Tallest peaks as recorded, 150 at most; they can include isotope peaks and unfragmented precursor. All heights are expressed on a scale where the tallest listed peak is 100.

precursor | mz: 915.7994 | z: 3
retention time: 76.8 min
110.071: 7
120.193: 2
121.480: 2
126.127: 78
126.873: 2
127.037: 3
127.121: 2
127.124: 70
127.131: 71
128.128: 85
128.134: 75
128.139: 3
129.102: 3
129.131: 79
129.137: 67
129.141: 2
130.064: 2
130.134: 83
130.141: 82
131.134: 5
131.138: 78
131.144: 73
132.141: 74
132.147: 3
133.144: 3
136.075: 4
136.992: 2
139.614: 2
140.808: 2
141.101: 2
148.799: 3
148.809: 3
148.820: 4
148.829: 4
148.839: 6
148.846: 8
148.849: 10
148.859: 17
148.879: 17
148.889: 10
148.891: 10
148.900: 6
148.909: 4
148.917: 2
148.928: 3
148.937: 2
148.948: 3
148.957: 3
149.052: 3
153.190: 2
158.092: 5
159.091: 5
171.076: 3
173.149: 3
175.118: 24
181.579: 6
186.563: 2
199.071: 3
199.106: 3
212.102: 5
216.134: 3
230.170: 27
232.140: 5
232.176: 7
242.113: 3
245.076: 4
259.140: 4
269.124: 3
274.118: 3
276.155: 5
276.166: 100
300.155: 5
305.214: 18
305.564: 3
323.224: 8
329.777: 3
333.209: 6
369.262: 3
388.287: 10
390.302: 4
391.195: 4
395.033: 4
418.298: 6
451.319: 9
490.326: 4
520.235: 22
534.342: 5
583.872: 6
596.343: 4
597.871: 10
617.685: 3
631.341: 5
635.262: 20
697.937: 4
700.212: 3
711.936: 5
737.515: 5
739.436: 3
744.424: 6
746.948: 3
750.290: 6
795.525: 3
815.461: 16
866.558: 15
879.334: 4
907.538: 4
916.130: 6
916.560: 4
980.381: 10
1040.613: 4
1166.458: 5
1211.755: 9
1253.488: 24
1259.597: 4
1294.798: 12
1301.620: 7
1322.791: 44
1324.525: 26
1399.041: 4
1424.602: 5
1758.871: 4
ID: (tmtpro)-K(tmtpro)EISQQVASWTEDDEDTR, probability 0.99
Backbone bonds with an ion: 16 of 17
Measured neutral mass: 2744.376 Da
Order not fixed by the main ion series: S4-Q5
Labelled peaks: y2 at 276.166 | reporter at 128.128 | reporter at 130.134 | reporter at 130.141 | reporter at 129.131 | reporter at 126.127 | reporter at 131.138 | reporter at 128.134 | reporter at 132.141 | reporter at 131.144 | reporter at 127.131 | reporter at 127.124 | reporter at 129.137 | b6 at 1322.791 | y11 at 1324.525 | y1 at 175.118 | y10 at 1253.488 | y4 at 520.235 | y5 at 635.262 | cleaved tag at 305.214 | b2 at 866.558 | a6 at 1294.798 | y8 at 980.381 | b5²⁺ at 597.871 | y6 at 750.290 | y1-NH3 at 158.092 | b1 at 737.515 | immonium W at 159.091 | reporter at 131.134 | y9 at 1166.458 | int ED at 245.076 | b3²⁺ at 490.326 | y7 at 879.334 | y2-NH3 at 259.140 | y3 at 391.195 | reporter at 132.147 | b1²⁺ at 369.262 | reporter at 133.144 | b8²⁺ at 746.948 | int SW at 274.118 | reporter at 128.139 | reporter at 127.121 | reporter at 129.141

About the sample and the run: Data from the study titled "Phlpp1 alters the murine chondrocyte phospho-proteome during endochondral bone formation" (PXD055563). Sample origin: Mus musculus. The sample: material: chondrocytes; extract: total protein (unenriched); fraction: 11. Digestion enzyme: trypsin. Mass spectrometer: Orbitrap Fusion Lumos.